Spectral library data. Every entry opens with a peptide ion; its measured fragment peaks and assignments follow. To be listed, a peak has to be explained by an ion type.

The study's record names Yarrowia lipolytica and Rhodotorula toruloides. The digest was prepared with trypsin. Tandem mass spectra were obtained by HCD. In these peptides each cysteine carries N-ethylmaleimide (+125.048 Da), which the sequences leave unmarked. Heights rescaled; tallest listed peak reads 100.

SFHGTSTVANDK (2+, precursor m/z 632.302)
110.0704; 13 [Imm-H] / 129.1014; 4 [y1-H2O+] / 130.0856; 2 [y1-NH3+] / 147.1117; 4 [y1+] / 195.0862; 4 [internal HG]
207.1118; 7 [a2+] / 262.1387; 7 [y2+] / 354.1553; 11 [b3-H2O+] / 359.1577; 4 [y3-NH3+] / 372.1658; 23 [b3+]
376.1811; 6 [y3+] / 383.1654; 2 [internal HGTS] / 429.1866; 4 [b4+] / 447.2196; 7 [y4+] / 506.2446; 13 [y10-H2O++]
506.7386; 4 [y10-NH3++] / 515.2510; 100 [y10++] / 530.2318; 4 [b5+] / 588.7816; 6 [y11++] / 623.2952; 19 [p-H2O++]
647.3376; 3 [y6+] / 718.3076; 3 [b7+] / 734.3671; 10 [y7+] / 799.3738; 3 [b8-H2O+] / 817.3835; 7 [b8+]
835.4099; 8 [y8+] / 888.4170; 6 [b9+] / 892.4354; 49 [y9+] / 1029.4896; 8 [y10+] / 1117.4910; 5 [b11+]
Assignment confidence: secure

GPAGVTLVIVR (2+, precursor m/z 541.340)
127.0855; 31 [a2+] / 141.1011; 3 [internal PA-CO] / 155.0804; 31 [b2+] / 169.0961; 3 [internal PA] / 175.1177; 8 [y1+]
187.1429; 1 [internal TL-CO] / 198.1227; 3 [a3+] / 208.1069; 4 [b3-H2O+] / 213.1586; 1 [internal LV] / 215.1377; 2 [internal TL]
226.1174; 21 [b3+] / 255.1440; 5 [a4+] / 257.1598; 2 [y2-NH3+] / 274.1864; 4 [y2+] / 283.1389; 15 [b4+]
314.2063; 2 [internal VTL] / 325.1856; 2 [internal PAGV] / 354.2127; 33 [a5+] / 364.1968; 4 [b5-H2O+] / 370.2441; 2 [y3-NH3+]
382.2075; 20 [b5+] / 387.2705; 9 [y3+] / 455.2612; 1 [a6+] / 465.2443; 3 [b6-H2O+] / 483.2555; 3 [b6+]
486.3391; 16 [y4+] / 512.8286; 11 [y10++] / 532.3340; 7 [p-H2O++] / 578.3281; 2 [b7-H2O+] / 596.3391; 2 [b7+]
599.4231; 20 [y5+] / 677.3965; 1 [b8-H2O+] / 682.4586; 1 [y6-H2O+] / 695.4075; 2 [b8+] / 700.4702; 100 [y6+]
799.5383; 22 [y7+] / 838.5480; 1 [y8-H2O+] / 856.5599; 65 [y8+] / 909.5876; 2 [y9-H2O+] / 927.5968; 51 [y9+]
Assignment confidence: secure

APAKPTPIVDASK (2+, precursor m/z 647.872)
129.1013; 30 [y1-H2O+] / 130.0862; 4 [y1-NH3+] / 141.1013; 13 [a2+] / 147.1123; 6 [y1+] / 169.0964; 17 [b2+]
200.1388; 8 [internal AK] / 222.1233; 4 [b3-H2O+] / 234.1447; 5 [y2+] / 240.1336; 14 [b3+] / 297.1910; 14 [internal PAK]
305.1832; 6 [y3+] / 368.2293; 17 [b4+] / 420.2112; 5 [y4+] / 495.7777; 5 [b10++] / 528.3096; 11 [y10++]
563.8232; 3 [y11++] / 612.3525; 14 [y12++] / 638.8607; 11 [p-H2O++] / 729.4134; 9 [y7+] / 909.5030; 5 [y9-H2O+]
927.5131; 100 [y9+] / 990.5499; 6 [b10+] / 1055.6057; 7 [y10+] / 1061.6056; 6 [b11+] / 1126.6456; 9 [y11+]
Assignment confidence: secure

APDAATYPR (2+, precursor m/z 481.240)
136.0749; 11 [Imm-Y] / 141.1013; 21 [a2+] / 159.0762; 3 [internal DA-CO] / 169.0964; 12 [b2+] / 175.1184; 7 [y1+]
185.0910; 5 [internal PD-CO] / 187.0695; 3 [internal DA] / 213.0865; 21 [internal PD] / 255.1459; 4 [y2-NH3+] / 272.1709; 7 [y2+]
284.1234; 25 [b3+] / 327.1660; 5 [a4+] / 337.1563; 3 [b4-H2O+] / 355.1608; 10 [b4+] / 398.2016; 4 [a5+]
426.1995; 4 [b5+] / 435.2361; 9 [y3+] / 436.7163; 9 [y8-H2O++] / 445.7216; 100 [y8++] / 472.2387; 5 [p-H2O++]
536.2836; 38 [y4+] / 607.3206; 38 [y5+] / 678.3577; 41 [y6+] / 775.3731; 5 [y7-H2O+] / 793.3843; 80 [y7+]
890.4440; 9 [y8+]
Assignment confidence: secure